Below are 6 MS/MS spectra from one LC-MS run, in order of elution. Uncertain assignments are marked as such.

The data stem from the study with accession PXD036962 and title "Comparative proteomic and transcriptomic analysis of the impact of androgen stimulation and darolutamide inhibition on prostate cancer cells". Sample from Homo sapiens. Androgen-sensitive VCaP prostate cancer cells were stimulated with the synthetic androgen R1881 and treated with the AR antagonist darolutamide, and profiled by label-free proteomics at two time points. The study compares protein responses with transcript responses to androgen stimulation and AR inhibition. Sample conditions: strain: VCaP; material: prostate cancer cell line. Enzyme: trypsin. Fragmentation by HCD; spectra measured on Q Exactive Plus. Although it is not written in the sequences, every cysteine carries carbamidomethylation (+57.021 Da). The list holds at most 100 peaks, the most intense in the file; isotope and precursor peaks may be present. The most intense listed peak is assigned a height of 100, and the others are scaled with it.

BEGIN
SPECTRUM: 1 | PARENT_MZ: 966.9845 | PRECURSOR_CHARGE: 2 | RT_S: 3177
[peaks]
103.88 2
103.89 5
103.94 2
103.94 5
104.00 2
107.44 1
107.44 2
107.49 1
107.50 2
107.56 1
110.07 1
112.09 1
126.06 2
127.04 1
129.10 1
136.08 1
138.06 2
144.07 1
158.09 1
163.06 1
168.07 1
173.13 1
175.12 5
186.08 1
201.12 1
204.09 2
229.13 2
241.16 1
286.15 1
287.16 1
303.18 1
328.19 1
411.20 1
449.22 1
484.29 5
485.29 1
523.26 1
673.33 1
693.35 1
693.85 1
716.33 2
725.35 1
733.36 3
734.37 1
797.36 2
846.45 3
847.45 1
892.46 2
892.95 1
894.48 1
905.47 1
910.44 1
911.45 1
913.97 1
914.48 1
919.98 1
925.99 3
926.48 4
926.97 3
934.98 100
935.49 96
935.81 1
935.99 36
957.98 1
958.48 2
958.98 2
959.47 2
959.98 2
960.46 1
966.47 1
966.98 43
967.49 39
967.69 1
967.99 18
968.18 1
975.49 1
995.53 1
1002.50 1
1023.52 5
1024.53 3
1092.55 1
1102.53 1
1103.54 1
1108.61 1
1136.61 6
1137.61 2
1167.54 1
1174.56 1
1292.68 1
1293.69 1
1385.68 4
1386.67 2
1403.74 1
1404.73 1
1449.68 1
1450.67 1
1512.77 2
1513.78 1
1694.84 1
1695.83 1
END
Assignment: [Formyl]-VLSRPNAQELPSM[Oxidation]YQR (35%)
Labelled peaks: 112.09: immonium R-NH3; 136.08: immonium Y; 158.09: y1-NH3; 175.12: y1; 241.16: b2; 286.15: y2-NH3; 303.18: y2; 328.19: b3; 449.22: y3-NH3; 484.29: b4; 485.29: b4 isotope; 733.36: y6-CH4SO; 734.37: b13²⁺; 797.36: y6; 846.45: y7-CH4SO; 847.45: y7-CH4SO isotope; 894.48: b8; 910.44: y7; 911.45: y7 isotope; 934.98: prec-CH4SO²⁺; 935.49: prec-CH4SO²⁺ isotope; 935.99: prec-CH4SO²⁺ 2nd isotope; 957.98: prec-H2O²⁺; 958.48: prec-NH3²⁺; 958.98: prec-NH3²⁺ isotope; 959.47: prec-NH3²⁺ 2nd isotope; 959.98: prec-NH3²⁺ 3rd isotope; 966.98: prec²⁺; 967.49: prec²⁺ isotope; 967.99: prec²⁺ 2nd isotope; 975.49: y8-CH4SO; 995.53: a9; 1023.52: b9; 1024.53: b9 isotope; 1108.61: a10; 1136.61: b10; 1137.61: b10 isotope; 1167.54: y9; 1385.68: y12-CH4SO; 1449.68: y12; 1450.67: y12 isotope; 1694.84: b15-CH4SO; 1695.83: b15-CH4SO isotope

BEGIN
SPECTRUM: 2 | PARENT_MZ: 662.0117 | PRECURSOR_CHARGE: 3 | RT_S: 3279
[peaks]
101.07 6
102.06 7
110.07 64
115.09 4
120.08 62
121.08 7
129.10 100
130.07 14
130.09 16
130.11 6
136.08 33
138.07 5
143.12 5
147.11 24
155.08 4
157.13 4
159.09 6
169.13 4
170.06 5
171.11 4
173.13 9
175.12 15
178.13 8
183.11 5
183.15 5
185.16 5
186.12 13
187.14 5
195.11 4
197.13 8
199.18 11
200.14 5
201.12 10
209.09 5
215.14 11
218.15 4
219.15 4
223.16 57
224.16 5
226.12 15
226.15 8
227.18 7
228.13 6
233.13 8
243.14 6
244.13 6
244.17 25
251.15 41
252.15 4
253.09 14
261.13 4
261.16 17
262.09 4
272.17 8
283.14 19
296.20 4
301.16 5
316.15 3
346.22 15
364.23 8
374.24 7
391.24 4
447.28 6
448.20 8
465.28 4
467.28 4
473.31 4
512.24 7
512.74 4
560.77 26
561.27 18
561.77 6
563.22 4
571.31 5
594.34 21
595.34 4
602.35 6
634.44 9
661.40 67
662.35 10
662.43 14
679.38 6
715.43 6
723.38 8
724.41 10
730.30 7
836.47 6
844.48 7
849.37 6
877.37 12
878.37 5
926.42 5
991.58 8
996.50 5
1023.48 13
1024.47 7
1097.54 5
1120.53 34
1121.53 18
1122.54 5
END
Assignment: HIITVDGKPPTW[Dioxidation]SEFPK (85%)
Labelled peaks: 102.06: immonium E; 110.07: immonium H; 120.08: immonium F; 121.08: immonium F isotope; 129.10: y1-H2O; 130.09: y1-NH3; 130.11: y1-H2O isotope; 147.11: y1; 159.09: immonium W; 173.13: internal-TV-CO; 183.11: internal-TV-H2O; 186.12: internal-GK; 187.14: internal-IT-CO; 195.11: internal-PP; 197.13: internal-IT-H2O; 199.18: internal-II-CO; 201.12: internal-TV; 215.14: internal-IT; 223.16: a2; 224.16: a2 isotope; 226.15: y2-H2O; 227.18: internal-II; 244.17: y2; 251.15: b2; 252.15: b2 isotope; 316.15: internal-TVD; 346.22: b3-H2O; 364.23: b3; 391.24: y3; 447.28: b4-H2O; 465.28: b4; 512.24: y8²⁺; 512.74: y8²⁺ isotope; 560.77: y9²⁺; 561.27: y9²⁺ isotope; 561.77: y9²⁺ 2nd isotope; 679.38: b6; 730.30: internal-PPTW[Dioxidation]SE; 926.42: y7; 1023.48: y8; 1024.47: y8 isotope; 1120.53: y9; 1121.53: y9 isotope; 1122.54: y9 2nd isotope

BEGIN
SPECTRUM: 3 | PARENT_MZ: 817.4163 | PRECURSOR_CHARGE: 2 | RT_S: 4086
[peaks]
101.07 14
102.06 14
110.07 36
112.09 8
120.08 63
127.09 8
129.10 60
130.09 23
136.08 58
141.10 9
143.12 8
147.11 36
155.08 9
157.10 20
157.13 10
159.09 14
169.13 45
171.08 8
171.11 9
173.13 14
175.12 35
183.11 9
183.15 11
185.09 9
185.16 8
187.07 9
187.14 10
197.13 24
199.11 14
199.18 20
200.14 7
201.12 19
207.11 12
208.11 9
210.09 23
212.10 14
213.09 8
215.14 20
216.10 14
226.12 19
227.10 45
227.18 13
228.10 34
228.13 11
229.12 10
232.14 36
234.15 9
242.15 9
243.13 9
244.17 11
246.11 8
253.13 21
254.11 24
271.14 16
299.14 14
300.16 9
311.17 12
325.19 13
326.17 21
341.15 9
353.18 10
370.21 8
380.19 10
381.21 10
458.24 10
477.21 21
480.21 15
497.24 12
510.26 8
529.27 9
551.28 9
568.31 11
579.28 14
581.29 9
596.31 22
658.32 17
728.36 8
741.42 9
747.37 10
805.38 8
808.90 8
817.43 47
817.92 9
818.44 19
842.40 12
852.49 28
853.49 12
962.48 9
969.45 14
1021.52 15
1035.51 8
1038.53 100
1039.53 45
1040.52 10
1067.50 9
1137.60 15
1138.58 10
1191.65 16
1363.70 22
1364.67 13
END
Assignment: [Formyl]-KNPEVPVNFAEFSK (85%)
Labelled peaks: 102.06: immonium E; 120.08: immonium F; 129.10: a1; 130.09: y1-NH3; 147.11: y1; 157.10: b1; 234.15: y2; 253.13: b2-H2O; 254.11: b2-NH3; 271.14: b2; 311.17: internal-PVN; 326.17: internal-PEV; 341.15: internal-NPE; 381.21: y3; 458.24: internal-PVNF; 480.21: b4-NH3; 497.24: b4; 510.26: y4; 568.31: a5; 579.28: b5-NH3; 581.29: y5; 596.31: b5; 658.32: internal-PVNFAE; 728.36: y6; 808.90: prec-NH3²⁺; 842.40: y7; 1038.53: y9; 1039.53: y9 isotope; 1040.52: y9 2nd isotope; 1137.60: y10; 1363.70: y12

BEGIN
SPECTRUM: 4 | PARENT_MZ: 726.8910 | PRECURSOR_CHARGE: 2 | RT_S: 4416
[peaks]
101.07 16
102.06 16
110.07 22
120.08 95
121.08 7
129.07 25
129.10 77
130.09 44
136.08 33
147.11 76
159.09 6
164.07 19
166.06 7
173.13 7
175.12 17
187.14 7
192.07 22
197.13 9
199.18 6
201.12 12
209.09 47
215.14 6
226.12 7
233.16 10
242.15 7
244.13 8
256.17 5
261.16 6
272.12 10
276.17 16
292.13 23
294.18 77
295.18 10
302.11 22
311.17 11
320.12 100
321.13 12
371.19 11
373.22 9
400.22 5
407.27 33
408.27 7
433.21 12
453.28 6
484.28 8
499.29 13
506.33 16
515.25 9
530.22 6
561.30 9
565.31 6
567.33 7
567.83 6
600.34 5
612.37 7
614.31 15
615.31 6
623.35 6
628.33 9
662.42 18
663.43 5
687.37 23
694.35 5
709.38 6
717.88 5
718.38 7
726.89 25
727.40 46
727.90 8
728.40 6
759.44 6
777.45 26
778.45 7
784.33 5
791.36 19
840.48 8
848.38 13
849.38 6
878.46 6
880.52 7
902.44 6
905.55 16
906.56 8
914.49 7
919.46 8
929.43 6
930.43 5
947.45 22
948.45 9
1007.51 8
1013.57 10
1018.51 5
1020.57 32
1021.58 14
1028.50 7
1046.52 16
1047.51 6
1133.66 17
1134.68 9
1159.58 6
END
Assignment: [Formyl]-YQLDKDGVVLFK (85%)
Labelled peaks: 101.07: immonium Q; 120.08: immonium F; 121.08: immonium F isotope; 129.10: y1-H2O; 130.09: y1-NH3; 136.08: immonium Y; 147.11: y1; 164.07: a1; 192.07: b1; 233.16: internal-LF-CO; 242.15: internal-QL; 244.13: internal-DK; 256.17: internal-GVV; 261.16: internal-LF; 272.12: internal-DGV; 276.17: y2-H2O; 292.13: a2; 294.18: y2; 295.18: y2 isotope; 302.11: b2-H2O; 320.12: b2; 321.13: b2 isotope; 371.19: internal-DGVV; 400.22: internal-KDGV; 407.27: y3; 408.27: y3 isotope; 433.21: b3; 453.28: y8²⁺; 506.33: y4; 515.25: b9-NH3²⁺; 530.22: b4-H2O; 567.33: y10²⁺; 567.83: y10²⁺ isotope; 662.42: y6; 663.43: y6 isotope; 717.88: prec-H2O²⁺; 718.38: prec-NH3²⁺; 726.89: prec²⁺; 759.44: y7-H2O; 777.45: y7; 778.45: y7 isotope; 791.36: b6; 848.38: b7; 849.38: b7 isotope; 905.55: y8; 906.56: y8 isotope; 929.43: b8-H2O; 930.43: b8-NH3; 947.45: b8; 948.45: b8 isotope; 1020.57: y9; 1021.58: y9 isotope; 1028.50: b9-H2O; 1046.52: b9; 1047.51: b9 isotope; 1133.66: y10

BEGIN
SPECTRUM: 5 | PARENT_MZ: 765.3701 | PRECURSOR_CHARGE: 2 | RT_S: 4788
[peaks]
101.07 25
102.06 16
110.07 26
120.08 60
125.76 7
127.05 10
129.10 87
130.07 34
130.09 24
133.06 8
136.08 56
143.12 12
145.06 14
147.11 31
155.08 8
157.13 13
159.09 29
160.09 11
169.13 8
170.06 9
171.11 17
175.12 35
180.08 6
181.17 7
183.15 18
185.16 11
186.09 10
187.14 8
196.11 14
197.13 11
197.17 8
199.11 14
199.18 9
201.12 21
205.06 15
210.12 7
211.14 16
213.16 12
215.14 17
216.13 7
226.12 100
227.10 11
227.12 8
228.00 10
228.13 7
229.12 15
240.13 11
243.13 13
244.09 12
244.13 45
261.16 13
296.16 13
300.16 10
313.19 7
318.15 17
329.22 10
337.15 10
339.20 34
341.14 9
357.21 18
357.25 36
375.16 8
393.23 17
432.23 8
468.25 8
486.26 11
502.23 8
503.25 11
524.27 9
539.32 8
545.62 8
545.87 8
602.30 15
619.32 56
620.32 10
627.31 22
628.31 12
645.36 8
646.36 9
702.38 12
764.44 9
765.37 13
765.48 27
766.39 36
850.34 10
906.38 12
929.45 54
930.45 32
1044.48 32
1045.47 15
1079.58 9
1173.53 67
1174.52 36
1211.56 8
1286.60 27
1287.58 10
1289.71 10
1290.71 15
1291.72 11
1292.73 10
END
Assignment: [Formyl]-SKIEDYFPEFAR (80%); or S[Formyl]KIEDYFPEFAR (10%)
The fragments leave the site open.
Labelled peaks for the first candidate: 102.06: immonium E; 120.08: immonium F; 136.08: immonium Y; 175.12: y1; 215.14: internal-IE-CO; 216.13: a2; 226.12: b2-H2O; 227.10: b2-NH3; 227.12: b2-H2O isotope; 243.13: internal-IE; 244.13: b2; 329.22: a3; 339.20: b3-H2O; 357.21: b3; 393.23: y3; 468.25: b4-H2O; 486.26: b4; 602.30: y5-NH3; 619.32: y5; 620.32: y5 isotope; 929.45: y7; 930.45: y7 isotope; 1044.48: y8; 1173.53: y9; 1286.60: y10

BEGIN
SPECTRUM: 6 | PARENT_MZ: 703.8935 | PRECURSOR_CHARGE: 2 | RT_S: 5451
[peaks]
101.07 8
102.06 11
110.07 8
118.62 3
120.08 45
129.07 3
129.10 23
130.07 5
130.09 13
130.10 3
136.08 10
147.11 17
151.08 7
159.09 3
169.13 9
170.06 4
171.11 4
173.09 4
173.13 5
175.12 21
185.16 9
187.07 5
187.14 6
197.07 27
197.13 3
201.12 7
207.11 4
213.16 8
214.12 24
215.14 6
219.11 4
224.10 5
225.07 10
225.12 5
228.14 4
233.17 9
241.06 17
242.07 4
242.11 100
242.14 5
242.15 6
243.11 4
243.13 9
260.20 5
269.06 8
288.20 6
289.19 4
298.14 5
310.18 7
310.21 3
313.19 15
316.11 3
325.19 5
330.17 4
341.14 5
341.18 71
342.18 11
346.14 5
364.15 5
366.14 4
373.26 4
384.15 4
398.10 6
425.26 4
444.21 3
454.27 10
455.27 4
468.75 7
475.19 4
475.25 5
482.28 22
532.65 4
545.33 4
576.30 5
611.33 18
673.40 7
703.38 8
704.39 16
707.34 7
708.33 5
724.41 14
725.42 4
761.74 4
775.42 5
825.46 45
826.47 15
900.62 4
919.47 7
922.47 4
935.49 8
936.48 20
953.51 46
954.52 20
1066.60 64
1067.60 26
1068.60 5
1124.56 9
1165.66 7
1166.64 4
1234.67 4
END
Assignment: [Formyl]-NVVLQTLEGHLR (85%)
Labelled peaks: 101.07: immonium Q; 102.06: immonium E; 110.07: immonium H; 175.12: y1; 185.16: internal-VL-CO; 187.07: internal-EG; 187.14: internal-TL-CO; 197.13: internal-TL-H2O; 213.16: internal-VL; 214.12: a2; 215.14: internal-TL; 224.10: b2-H2O; 225.12: internal-LE-H2O; 242.11: b2; 242.15: internal-LQ; 243.13: internal-LE; 288.20: y2; 313.19: a3; 341.18: b3; 342.18: b3 isotope; 425.26: y3; 454.27: b4; 455.27: b4 isotope; 468.75: y8-NH3²⁺; 482.28: y4; 611.33: y5; 724.41: y6; 825.46: y7; 826.47: y7 isotope; 936.48: y8-NH3; 953.51: y8; 954.52: y8 isotope; 1066.60: y9; 1067.60: y9 isotope; 1068.60: y9 2nd isotope; 1165.66: y10